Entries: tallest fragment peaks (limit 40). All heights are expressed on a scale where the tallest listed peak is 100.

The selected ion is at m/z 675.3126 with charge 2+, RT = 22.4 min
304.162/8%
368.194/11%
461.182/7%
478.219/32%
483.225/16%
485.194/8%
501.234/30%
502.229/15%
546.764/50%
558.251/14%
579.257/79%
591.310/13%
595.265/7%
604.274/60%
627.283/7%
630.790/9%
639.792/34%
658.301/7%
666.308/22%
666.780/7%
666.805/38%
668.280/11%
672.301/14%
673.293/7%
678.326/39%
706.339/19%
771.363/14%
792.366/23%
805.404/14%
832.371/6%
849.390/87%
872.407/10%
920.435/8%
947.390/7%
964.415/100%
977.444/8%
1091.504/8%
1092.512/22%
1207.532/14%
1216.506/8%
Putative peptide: AADKDGNVTC(pam)ER [very high]
Modifications: propionamide on C10
Precursor mass error: +4.8 ppm
Intensity explained: 81%
Bonds covered: 10 of 11
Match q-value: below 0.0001
Protein match: Fascin (FSCN1, Q16658)
Organism: Homo sapiens
Ion assignments:
304.162,y(2)
579.257,y(4)
678.326,y(5)
792.366,y(6)
849.390,y(7)
964.415,y(8)
1092.512,y(9)
546.764,y(9)++
1207.532,y(10)
604.274,y(10)++
639.792,y(11)++
501.234,b(5)
558.251,b(6)
672.301,b(7)
771.363,b(8)
872.407,b(9)
461.182,y(3)-NH3
832.371,y(7)-NH3
947.390,y(8)-NH3
595.265,y(10)-H2O++
630.790,y(11)-H2O++
368.194,b(4)-H2O
483.225,b(5)-H2O
666.308,parent-H2O++
666.805,parent-NH3++

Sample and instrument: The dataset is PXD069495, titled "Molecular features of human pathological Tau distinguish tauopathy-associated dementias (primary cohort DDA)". Taxonomy: Homo sapiens. Experimental condition: material: cerebral cortex; clinical group: chronic traumatic encephalopathy; extract: sarkosyl-insoluble fraction. Proteolysis was carried out with trypsin. Note that the instrument was timsTOF Pro.